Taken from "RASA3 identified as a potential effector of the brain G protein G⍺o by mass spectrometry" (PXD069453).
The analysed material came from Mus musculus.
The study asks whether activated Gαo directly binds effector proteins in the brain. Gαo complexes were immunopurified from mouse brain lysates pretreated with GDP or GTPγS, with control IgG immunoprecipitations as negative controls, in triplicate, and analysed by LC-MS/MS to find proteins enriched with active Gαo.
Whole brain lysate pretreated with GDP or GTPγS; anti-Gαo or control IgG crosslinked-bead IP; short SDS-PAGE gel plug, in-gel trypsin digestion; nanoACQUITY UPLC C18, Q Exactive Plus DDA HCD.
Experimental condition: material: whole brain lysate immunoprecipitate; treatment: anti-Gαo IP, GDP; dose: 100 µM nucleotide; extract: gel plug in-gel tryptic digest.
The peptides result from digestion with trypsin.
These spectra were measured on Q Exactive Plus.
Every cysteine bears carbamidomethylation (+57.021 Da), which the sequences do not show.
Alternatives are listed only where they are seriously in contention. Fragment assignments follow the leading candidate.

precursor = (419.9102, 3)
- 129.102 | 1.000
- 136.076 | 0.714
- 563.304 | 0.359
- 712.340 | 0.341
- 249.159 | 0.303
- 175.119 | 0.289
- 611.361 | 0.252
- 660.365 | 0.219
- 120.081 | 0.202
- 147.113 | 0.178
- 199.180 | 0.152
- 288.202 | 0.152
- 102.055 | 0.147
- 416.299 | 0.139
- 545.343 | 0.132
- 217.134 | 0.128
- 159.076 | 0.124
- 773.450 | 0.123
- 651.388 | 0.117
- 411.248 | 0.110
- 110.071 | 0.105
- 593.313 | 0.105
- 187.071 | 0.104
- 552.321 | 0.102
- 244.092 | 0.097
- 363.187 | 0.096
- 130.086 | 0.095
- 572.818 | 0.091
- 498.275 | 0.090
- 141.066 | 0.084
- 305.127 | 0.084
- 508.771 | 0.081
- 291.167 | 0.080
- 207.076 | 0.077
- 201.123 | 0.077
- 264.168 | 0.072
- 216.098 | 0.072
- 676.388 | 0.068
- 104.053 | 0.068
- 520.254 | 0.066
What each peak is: y1 147.11; y3 416.30; y4 545.34; y5 660.37; y6 773.45; y8(2+) 508.77; y9(2+) 572.82; y1-H2O 129.10; y1-NH3 130.09; y4-H2O(2+) 264.17; b5-NH3(2+) 291.17; immonium E 102.06
Sequences that fit:
  LKNELN[Deamidated]ELRK (prob. 99%)
Formula: C54H96N16O18
Theoretical neutral mass: 1256.7089 Da
Error: -0.1 ppm
Share of listed intensity explained: 34%
Stretches of unproven order: N3-E4, L8-R9